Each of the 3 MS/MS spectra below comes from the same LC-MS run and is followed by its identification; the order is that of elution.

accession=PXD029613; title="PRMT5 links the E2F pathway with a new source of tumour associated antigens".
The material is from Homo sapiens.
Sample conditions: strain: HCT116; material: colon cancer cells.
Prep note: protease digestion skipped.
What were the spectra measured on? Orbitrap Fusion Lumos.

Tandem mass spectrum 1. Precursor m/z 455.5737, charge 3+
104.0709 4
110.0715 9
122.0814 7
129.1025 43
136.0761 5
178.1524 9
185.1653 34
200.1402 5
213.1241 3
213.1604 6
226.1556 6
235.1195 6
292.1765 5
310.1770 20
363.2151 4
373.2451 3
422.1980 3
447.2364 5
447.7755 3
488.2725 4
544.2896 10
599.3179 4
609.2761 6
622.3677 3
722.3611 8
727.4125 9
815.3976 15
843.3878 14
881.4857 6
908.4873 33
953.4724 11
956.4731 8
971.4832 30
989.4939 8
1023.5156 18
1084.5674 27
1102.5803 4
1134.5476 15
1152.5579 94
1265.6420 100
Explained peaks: 310.1770 (y2), 447.2364 (y3), 544.2896 (y4), 908.4873 (y7), 1023.5156 (y8), 1152.5579 (y9), 1265.6420 (y10), 213.1604 (b2), 1134.5476 (y9-H2O), 185.1653 (a2), 235.1195 (internal-HP), 363.2151 (internal-PHK), 110.0715 (immonium H), 136.0761 (immonium Y)
Candidate peptides:
1. VIEDARHPHKY (confidence 0.99)

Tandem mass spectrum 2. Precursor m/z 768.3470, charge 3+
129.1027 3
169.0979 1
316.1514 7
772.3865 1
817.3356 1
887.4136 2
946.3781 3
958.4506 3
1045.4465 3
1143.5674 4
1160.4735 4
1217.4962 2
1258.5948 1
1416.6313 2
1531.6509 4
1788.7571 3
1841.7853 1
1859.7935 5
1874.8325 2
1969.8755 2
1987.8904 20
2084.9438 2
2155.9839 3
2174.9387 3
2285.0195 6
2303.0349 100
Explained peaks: 316.1514 (y3), 772.3865 (y8), 887.4136 (y9), 958.4506 (y10), 1143.5674 (y12), 1258.5948 (y13), 1874.8325 (y19), 2174.9387 (y23), 817.3356 (b9), 946.3781 (b10), 1045.4465 (b11), 1160.4735 (b12), 1217.4962 (b13), 1416.6313 (b15), 1531.6509 (b16), 1788.7571 (b19), 1859.7935 (b20), 1987.8904 (b21), 2084.9438 (b22), 2155.9839 (b23), 169.0979 (b2-NH3), 1841.7853 (b20-H2O), 1969.8755 (b21-H2O), 2303.0349 (p)
Candidate peptides:
1. KGAGDGSDEEVDGKADGAEAKPAE (confidence 0.99)

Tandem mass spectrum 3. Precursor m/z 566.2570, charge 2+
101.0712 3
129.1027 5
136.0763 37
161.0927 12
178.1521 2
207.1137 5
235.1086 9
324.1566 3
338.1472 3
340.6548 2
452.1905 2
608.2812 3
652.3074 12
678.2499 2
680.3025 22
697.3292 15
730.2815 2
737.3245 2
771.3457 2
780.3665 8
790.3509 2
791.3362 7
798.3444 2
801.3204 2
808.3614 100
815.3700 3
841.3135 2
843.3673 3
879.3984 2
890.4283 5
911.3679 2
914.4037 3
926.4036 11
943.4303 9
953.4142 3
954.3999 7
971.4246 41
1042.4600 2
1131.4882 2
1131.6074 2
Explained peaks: 161.0927 (y2), 324.1566 (y3), 338.1472 (b3), 452.1905 (b4), 680.3025 (b6), 340.6548 (b6++), 808.3614 (b7), 971.4246 (b8), 1042.4600 (b9), 914.4037 (y8-NH3), 790.3509 (b7-H2O), 791.3362 (b7-NH3), 953.4142 (b8-H2O), 954.3999 (b8-NH3), 652.3074 (a6), 780.3665 (a7), 943.4303 (a8), 207.1137 (internal-YA-CO), 235.1086 (internal-YA), 101.0712 (immonium Q), 136.0763 (immonium Y)
Candidate peptides:
1. AEHNDLQYAA (confidence 0.99)